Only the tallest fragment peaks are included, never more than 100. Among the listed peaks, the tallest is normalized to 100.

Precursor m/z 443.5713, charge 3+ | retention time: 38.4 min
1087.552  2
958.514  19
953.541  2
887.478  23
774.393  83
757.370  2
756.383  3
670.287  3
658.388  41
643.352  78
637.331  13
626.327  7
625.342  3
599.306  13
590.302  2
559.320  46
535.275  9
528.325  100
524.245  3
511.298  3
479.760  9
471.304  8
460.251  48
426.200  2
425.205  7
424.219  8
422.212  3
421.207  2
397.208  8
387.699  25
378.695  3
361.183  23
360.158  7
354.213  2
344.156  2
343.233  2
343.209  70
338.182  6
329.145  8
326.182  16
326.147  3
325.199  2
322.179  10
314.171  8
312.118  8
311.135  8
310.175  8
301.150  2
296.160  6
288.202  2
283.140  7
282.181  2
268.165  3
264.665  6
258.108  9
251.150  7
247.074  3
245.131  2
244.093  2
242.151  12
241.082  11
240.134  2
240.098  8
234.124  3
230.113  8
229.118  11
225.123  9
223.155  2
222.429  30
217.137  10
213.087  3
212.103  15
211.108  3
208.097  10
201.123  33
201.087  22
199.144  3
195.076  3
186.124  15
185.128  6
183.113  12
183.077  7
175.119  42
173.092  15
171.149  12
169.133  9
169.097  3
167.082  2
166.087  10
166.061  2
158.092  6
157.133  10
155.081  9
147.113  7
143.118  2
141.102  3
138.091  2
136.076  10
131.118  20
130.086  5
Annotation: 175.119: y1 | 343.209: y3 | 471.304: y4 | 528.325: y5 | 264.665: y5++ | 643.352: y6 | 322.179: y6++ | 774.393: y7 | 387.699: y7++ | 887.478: y8 | 958.514: y9 | 479.760: y9++ | 1087.552: y10 | 242.151: b2 | 158.092: y1-NH3 | 325.199: y3-H2O | 326.182: y3-NH3 | 511.298: y5-NH3 | 625.342: y6-H2O | 626.327: y6-NH3 | 756.383: y7-H2O | 757.370: y7-NH3 | 378.695: y7-H2O++ | 535.275: y10-H2O++ | 599.306: y11-H2O++ | 225.123: b2-NH3 | 424.219: b4-H2O | 425.205: b4-NH3 | 141.102: internal-PA-CO | 157.133: internal-AL-CO | 169.097: internal-PA | 173.092: internal-EA-CO | 183.077: internal-EA-H2O | 185.128: internal-AL | 186.124: internal-GK | 201.087: internal-EA | 217.137: internal-LM-CO | 230.113: internal-QE-CO | 240.098: internal-QE-H2O | 245.131: internal-LM | 247.074: internal-MD | 258.108: internal-QE | 296.160: internal-EAL-H2O | 301.150: internal-DGK | 311.135: internal-QEA-H2O | 314.171: internal-EAL | 329.145: internal-QEA | 354.213: internal-GKPA | 360.158: internal-LMD
Possible peptides:
#1 IQEALMDGKPAR | 99%
PTMs: none
Chemical formula: C56H97N17O18S
Calculated monoisotopic mass: 1327.6918 Da
Bond coverage: 9 of 11
From protein: GTP-dependent nucleic acid-binding protein engD (KK1_043237, A0A151QZN3)
Protein positions: 172-183
Protein's organism: Cajanus cajan
Measured neutral mass: 1327.692 Da
Order not shown by the fragments: I1-Q2, P10-A11
Probable co-eluting peptide: EVVVVGER (2+, m/z 443.75): 229.118: b2 | 361.183: y3 | 460.251: y4 | 559.320: y5 | 658.388: y6

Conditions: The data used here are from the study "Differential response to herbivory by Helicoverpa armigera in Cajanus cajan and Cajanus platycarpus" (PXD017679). Biological source: Cajanus cajan. Recorded for this sample: material: leaf. Proteolysis: trypsin. For these measurements the instrument was Q Exactive HF.